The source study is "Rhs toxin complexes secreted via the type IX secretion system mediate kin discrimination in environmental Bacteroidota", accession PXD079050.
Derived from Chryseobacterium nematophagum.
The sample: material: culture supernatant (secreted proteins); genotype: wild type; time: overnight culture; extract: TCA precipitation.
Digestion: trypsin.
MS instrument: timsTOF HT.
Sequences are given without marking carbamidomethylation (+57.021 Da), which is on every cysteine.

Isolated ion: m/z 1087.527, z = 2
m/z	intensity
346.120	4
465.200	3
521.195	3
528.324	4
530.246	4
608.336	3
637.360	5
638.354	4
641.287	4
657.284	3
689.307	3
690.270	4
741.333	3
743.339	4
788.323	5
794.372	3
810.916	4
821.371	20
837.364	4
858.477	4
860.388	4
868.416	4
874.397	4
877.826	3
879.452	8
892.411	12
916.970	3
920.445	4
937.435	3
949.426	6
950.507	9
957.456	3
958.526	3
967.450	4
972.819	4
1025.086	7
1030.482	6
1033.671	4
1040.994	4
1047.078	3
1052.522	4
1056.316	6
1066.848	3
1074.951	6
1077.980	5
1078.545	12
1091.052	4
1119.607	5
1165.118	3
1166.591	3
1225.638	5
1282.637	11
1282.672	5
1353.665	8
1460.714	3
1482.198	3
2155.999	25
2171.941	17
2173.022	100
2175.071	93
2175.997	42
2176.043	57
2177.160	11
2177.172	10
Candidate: SEEFSQLAGFQAGANDYIVK
Certainty: 0.90
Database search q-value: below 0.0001; Protein's organism: Chryseobacterium nematophagum
Peaks accounted for:
821.371  b(7)
1078.545  y(10)
892.411  b(8)
1282.637  y(12)
950.507  y(9)
1353.665  y(13)
879.452  y(8)
949.426  b(9)
1225.638  y(11)
637.360  y(5)
690.270  b(6)-H2O
874.397  b(8)-H2O
346.120  b(3)